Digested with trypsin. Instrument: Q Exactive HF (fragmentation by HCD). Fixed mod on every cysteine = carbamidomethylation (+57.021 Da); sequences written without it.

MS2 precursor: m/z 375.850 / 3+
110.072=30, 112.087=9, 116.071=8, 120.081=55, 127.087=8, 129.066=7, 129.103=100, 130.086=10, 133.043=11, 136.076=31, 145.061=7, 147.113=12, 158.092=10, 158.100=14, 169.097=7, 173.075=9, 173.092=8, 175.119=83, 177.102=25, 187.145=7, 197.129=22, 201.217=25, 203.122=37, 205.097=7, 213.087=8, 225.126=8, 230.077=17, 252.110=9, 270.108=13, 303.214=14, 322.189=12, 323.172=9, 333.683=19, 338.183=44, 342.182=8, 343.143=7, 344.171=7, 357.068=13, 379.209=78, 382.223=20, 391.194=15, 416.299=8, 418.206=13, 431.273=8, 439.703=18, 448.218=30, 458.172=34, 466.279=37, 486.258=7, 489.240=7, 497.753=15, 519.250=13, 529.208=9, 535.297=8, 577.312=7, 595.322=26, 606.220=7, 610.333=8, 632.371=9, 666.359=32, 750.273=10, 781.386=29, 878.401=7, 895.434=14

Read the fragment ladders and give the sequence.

A precursor at m/z 375.850 with charge 3+ means a neutral mass of 1124.528 Da.

y ions: C-terminus first, starting mass water plus a proton (19.018):
y1 175.119: +156.101 = R
y2 338.183: +163.064 = Y
y3 466.279: +128.096 = K
y4 595.322: +129.043 = E
y5 666.359: +71.037 = A
y6 781.386: +115.027 = D
y7 895.434: +114.048 = N
Subtract the last y ion from the whole peptide (MH+): 230.10 = a mass that would fit E + T, or M + V

What the steps support is [230.10]NDAEKYR; they leave the rest open.

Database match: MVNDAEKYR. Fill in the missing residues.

The gap of 230.10 is MV, calculated 230.109.
The whole peptide comes to 1124.528 Da, against 1124.528 measured.

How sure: confident
Peak labels: 112.087 -> Imm-R-NH3, 136.076 -> Imm-Y, 158.092 -> y1-NH3, 175.119 -> y1, 203.122 -> a2, 225.126 -> y3-NH3++, 333.683 -> y5++, 338.183 -> y2, 391.194 -> y6++, 439.703 -> y7-NH3++, 448.218 -> y7++, 466.279 -> y3, 489.240 -> y8-NH3++, 497.753 -> y8++, 577.312 -> y4-H2O, 595.322 -> y4, 666.359 -> y5, 781.386 -> y6, 878.401 -> y7-NH3, 895.434 -> y7